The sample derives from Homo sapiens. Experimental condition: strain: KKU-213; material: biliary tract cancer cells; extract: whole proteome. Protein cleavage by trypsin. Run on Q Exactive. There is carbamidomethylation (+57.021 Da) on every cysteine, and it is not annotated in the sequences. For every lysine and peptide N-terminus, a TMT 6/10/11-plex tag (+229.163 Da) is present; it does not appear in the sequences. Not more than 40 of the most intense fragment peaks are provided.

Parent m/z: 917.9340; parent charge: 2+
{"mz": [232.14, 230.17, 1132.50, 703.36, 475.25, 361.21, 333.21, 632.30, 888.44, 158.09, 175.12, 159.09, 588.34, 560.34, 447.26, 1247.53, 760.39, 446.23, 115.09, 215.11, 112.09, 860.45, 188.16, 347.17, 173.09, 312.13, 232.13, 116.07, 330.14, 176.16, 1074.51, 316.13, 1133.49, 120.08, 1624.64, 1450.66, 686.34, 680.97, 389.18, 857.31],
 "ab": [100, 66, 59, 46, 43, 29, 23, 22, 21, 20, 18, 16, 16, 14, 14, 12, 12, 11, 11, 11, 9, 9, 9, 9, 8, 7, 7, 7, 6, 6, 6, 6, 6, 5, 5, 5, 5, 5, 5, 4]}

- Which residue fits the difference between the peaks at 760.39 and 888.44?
  The spacing comes out at 128.05. That corresponds to glutamine (Q), residue mass 128.06.

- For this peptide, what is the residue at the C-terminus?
  R, that is, arginine.

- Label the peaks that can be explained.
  [(175.12, "y1"), (232.14, "y2"), (347.17, "y3"), (446.23, "y4"), (632.30, "y6"), (1132.50, "y10"), (1247.53, "y11"), (361.21, "b1"), (475.25, "b2"), (588.34, "b3"), (703.36, "b4"), (760.39, "b5"), (888.44, "b6"), (158.09, "y1-NH3"), (215.11, "y2-NH3"), (330.14, "y3-NH3"), (686.34, "b4-NH3"), (333.21, "a1"), (447.26, "a2"), (560.34, "a3"), (860.45, "a6"), (316.13, "internal WE"), (112.09, "immonium R-NH3"), (159.09, "immonium W"), (230.17, "intact tag")]

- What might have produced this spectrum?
  MNIN(+0.98)GQWEGEVN(+0.98)GR (confidence 99%)